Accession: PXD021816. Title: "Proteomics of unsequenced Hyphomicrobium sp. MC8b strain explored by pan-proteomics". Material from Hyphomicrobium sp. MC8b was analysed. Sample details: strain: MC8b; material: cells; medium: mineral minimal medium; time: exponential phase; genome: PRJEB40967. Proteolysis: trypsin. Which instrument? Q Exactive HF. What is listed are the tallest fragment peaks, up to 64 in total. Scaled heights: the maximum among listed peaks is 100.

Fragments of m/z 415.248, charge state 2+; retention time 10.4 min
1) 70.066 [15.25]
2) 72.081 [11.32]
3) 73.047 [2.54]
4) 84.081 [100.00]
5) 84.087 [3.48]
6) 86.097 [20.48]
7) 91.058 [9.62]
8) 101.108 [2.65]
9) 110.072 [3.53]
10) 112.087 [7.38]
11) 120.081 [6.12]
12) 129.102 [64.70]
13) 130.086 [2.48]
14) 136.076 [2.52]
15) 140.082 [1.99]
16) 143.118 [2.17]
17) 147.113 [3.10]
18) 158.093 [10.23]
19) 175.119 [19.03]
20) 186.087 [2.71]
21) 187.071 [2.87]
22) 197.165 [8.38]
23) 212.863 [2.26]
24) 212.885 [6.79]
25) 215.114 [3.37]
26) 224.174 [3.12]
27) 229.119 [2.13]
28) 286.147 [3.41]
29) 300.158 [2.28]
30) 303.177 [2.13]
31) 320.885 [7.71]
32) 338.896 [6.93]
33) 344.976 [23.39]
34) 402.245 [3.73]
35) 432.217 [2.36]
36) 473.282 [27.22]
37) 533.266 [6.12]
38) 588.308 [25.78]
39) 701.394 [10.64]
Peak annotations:
72.081  imm V
84.081  imm K-17
86.097  imm L/I
101.108  a1
112.087  imm R-17
158.093  y1-17
175.119  y1
215.114  y2-17
224.174  b2-18
303.177  y3
402.245  y4
473.282  y5
588.308  y6
701.394  y7
Peptide call: KLDAVAGR (99%)
Calculated mass: 828.4818 Da
Bond coverage: 6 of 7
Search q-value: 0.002